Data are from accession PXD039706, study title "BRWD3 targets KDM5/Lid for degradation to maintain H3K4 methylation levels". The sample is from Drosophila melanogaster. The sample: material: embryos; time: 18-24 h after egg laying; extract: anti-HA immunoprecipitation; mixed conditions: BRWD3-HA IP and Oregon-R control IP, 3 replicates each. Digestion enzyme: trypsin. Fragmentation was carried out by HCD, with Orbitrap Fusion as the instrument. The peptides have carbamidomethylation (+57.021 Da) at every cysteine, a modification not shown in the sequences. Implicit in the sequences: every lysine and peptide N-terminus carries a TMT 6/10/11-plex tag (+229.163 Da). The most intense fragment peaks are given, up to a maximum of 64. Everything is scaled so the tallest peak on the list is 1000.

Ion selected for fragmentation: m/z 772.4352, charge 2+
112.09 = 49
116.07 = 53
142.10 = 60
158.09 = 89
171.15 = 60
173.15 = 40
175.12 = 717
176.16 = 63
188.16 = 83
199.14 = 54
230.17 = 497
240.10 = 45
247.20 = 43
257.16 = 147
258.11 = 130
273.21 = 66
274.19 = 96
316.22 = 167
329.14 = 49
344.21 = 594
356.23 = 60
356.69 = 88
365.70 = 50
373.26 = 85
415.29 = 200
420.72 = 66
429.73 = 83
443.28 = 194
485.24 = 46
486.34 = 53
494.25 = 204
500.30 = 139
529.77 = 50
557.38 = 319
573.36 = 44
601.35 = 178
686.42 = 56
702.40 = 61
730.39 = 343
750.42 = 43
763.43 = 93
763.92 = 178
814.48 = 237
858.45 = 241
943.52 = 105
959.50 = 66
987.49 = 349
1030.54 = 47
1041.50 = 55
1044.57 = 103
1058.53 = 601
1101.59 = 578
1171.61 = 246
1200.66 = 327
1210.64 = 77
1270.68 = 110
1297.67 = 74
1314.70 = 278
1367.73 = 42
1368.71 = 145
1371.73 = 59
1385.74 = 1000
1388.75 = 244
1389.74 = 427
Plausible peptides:
1. NVGTEQEAIVVR: 99%
Molecular formula: C63[13C]4H115N18[15N]O22; Monoisotopic mass: 1542.8569 Da; Precursor error: -0.7 ppm; Intensity explained: 70%; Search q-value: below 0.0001; From protein: Cuticle protein DCP2 (Lcp65Ac, P92181); Precursor neutral mass: 1542.856 Da; Order not shown by the fragments: none
Annotation: R-NH3 immonium 112.09, y1-NH3 158.09, internal VV-CO 171.15, y1 175.12, internal VV 199.14, tag ion 230.17, internal EQ-H2O 240.10, y2-NH3 257.16, internal EQ 258.11, y2 274.19, a1 316.22, internal QEA 329.14, b1 344.21, y3-NH3 356.23, y3 373.26, a2 415.29, b2 443.28, y4 486.34, b3 500.30, y5 557.38, a4 573.36, b4 601.35, y6 686.42, a5 702.40, b5 730.39, parent-H2O++ 763.43, parent-NH3++ 763.92, y7 814.48, b6 858.45, y8 943.52, a7 959.50, b7 987.49, a8 1030.54, b8-NH3 1041.50, y9 1044.57, b8 1058.53, y10 1101.59, b9 1171.61, y11 1200.66, b10 1270.68